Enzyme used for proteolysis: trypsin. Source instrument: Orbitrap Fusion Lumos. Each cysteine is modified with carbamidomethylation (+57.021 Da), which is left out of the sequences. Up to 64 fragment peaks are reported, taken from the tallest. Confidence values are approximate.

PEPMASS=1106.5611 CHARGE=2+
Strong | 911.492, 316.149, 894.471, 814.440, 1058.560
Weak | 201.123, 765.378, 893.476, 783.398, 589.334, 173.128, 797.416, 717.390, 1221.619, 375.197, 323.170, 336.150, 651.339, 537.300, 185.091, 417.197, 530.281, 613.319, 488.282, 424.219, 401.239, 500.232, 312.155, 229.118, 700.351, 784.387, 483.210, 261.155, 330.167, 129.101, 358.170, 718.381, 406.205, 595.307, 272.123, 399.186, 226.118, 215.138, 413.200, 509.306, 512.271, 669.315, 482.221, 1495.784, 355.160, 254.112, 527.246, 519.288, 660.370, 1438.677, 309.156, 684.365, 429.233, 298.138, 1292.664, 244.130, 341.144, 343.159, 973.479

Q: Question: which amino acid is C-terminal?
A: Residue: lysine (K).

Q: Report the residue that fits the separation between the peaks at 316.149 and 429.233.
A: Delta = 113.084; match: leucine or isoleucine (L/I) (residue mass 113.084).

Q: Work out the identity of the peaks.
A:
| m/z | ion |
|---|---|
| 261.155 | y2 |
| 375.197 | y3 |
| 488.282 | y4 |
| 589.334 | y5 |
| 660.370 | y6 |
| 717.390 | y7 |
| 814.440 | y8 |
| 911.492 | y9 |
| 1058.560 | y10 |
| 1221.619 | y11 |
| 1292.664 | y12 |
| 201.123 | b2 |
| 316.149 | b3 |
| 429.233 | b4 |
| 530.281 | b5 |
| 129.101 | y1-H2O |
| 244.130 | y2-NH3 |
| 358.170 | y3-NH3 |
| 797.416 | y8-NH3 |
| 893.476 | y9-H2O |
| 894.471 | y9-NH3 |
| 298.138 | b3-H2O |
| 512.271 | b5-H2O |
| 613.319 | b6-H2O |
| 700.351 | b7-H2O |
| 973.479 | b10-H2O |
| 173.128 | a2 |
| 401.239 | a4 |
| 215.138 | internal-IT |
| 226.118 | internal-PGA |
| 229.118 | internal-LD |
| 312.155 | internal-DIT-H2O |
| 323.170 | internal-PPGA |
| 330.167 | internal-DIT |
| 424.219 | internal-PPGAT |
| 537.300 | internal-PPGATL |

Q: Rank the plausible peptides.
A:
  SLDITTSTTAYFPPGATLNNK (99%)

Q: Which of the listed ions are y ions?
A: y2, y3, y4, y5, y6, y7, y8, y9, y10, y11 and y12.

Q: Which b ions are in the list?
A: b2, b3, b4 and b5.